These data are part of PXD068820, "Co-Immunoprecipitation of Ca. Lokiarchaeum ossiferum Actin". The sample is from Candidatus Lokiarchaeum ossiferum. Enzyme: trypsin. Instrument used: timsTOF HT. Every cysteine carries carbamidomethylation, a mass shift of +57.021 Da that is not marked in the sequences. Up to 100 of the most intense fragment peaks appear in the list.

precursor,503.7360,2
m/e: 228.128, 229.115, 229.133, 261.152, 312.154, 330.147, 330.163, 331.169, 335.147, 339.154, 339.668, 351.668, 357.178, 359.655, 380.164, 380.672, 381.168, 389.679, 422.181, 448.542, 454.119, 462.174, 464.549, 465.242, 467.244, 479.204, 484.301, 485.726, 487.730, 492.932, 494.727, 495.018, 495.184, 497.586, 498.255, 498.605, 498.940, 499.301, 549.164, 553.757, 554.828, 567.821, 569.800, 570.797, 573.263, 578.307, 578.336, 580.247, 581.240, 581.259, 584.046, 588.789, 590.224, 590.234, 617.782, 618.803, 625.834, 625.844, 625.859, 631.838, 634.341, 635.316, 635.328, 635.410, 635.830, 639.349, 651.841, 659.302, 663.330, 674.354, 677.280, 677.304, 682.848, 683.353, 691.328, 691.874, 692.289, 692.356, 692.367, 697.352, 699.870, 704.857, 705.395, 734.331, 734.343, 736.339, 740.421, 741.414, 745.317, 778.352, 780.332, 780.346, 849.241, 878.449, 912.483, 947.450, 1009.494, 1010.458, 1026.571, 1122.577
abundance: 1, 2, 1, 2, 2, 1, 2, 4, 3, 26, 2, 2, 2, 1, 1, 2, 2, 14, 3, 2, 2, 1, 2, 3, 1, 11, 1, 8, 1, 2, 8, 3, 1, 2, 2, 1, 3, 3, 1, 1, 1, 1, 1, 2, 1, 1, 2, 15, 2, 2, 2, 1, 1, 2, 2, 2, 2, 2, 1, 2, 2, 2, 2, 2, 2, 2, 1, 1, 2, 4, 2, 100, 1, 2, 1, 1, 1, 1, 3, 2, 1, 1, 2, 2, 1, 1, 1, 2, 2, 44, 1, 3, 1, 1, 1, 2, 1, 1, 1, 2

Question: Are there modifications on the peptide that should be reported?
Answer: No, none.

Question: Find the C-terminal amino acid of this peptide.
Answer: R, arginine.

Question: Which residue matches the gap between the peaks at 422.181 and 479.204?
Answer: With a residue mass of 57.021, glycine (G) matches the gap of 57.023.

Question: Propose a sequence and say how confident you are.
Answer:
  EVTPTGSCR (0.99)

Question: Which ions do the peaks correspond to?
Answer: 229.115 [b2] | 312.154 [b3-18] | 330.147 [y6-18^2] | 330.163 [b3] | 335.147 [y2] | 339.154 [y6^2] | 357.178 [TPTG internal] | 380.672 [y7-18^2] | 381.168 [y7-17^2] | 389.679 [y7^2] | 422.181 [y3] | 462.174 [y4-17] | 479.204 [y4] | 494.727 [precursor-18^2] | 580.247 [y5] | 659.302 [y6-18] | 677.304 [y6] | 778.352 [y7]

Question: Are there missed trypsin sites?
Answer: No missed sites.

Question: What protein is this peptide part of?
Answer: NAD(P)H-quinone oxidoreductase subunit I, chloroplastic (NEF87_001209, A0ABY6HR14), residues 40 to 48.

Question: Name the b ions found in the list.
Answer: b2 and b3.